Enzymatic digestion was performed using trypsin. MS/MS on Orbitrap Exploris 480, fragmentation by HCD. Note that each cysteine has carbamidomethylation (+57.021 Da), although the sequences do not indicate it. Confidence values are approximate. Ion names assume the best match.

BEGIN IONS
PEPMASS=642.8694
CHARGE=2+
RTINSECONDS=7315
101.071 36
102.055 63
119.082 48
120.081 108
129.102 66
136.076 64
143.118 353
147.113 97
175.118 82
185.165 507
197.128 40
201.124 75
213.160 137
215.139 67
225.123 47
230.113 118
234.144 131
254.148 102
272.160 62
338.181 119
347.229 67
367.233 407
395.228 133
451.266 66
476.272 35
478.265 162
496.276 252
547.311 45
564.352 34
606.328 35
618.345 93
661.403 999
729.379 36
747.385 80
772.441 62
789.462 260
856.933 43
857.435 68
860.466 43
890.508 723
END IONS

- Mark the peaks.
  y1 +R = 175.12, y2 +Y = 338.18, y3 +L = 451.27, y4 +L = 564.35, y5 +P = 661.40, y6 +Q = 789.46, y7 +T = 890.51, b2 +[Gln->pyro-Glu]-QL = 225.12, b4 +GI = 395.23, b5 +T = 496.28, y6-17 = 772.44, b5-18 = 478.27, b6-18 = 606.33, a2 = 197.13, a3 = 254.15, a4 = 367.23, internal IT = 215.14, internal TQ = 230.11, internal GIT = 272.16, immonium Q = 101.07, immonium Y = 136.08

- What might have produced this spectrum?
  [Gln->pyro-Glu]-QLGITQPLLYR (very high, 99%)

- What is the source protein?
  TetR family transcriptional regulator (pRL80035, Q1M9H3, Rhizobium johnstonii), residues 59 to 69 (other genes whose proteins hold it: 2).